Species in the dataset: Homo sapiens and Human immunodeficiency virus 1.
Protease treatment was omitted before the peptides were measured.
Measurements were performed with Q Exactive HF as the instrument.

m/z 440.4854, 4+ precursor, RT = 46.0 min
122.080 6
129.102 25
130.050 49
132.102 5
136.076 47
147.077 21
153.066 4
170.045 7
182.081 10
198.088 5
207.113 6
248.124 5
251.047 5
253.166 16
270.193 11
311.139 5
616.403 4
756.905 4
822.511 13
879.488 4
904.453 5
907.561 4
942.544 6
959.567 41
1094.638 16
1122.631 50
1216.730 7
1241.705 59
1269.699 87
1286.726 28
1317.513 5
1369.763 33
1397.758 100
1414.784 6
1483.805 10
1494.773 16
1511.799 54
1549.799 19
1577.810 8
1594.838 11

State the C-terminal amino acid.
Glutamine, Q.

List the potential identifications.
IRPLWRHYFQNTQ (0.99)

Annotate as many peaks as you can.
147.077 [y(1)] | 248.124 [y(2)] | 270.193 [b(2)] | 822.511 [b(6)] | 959.567 [b(7)] | 1122.631 [b(8)] | 1269.699 [b(9)] | 1397.758 [b(10)] | 1511.799 [b(11)] | 130.050 [y(1)-NH3] | 253.166 [b(2)-NH3] | 942.544 [b(7)-NH3] | 1494.773 [b(11)-NH3] | 1594.838 [b(12)-H2O] | 1094.638 [a(8)] | 1241.705 [a(9)] | 1369.763 [a(10)] | 1483.805 [a(11)] | 311.139 [internal-YF] | 136.076 [Y immonium]

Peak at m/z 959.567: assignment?
That peak, m/z 959.567, is b(7): the first 7 residues (IRPLWRH), charge 1+.

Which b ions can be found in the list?
b2, b6, b7, b8, b9, b10 and b11.

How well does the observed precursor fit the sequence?
Taking 440.4851 as the calculated m/z, the error equals +0.6 ppm.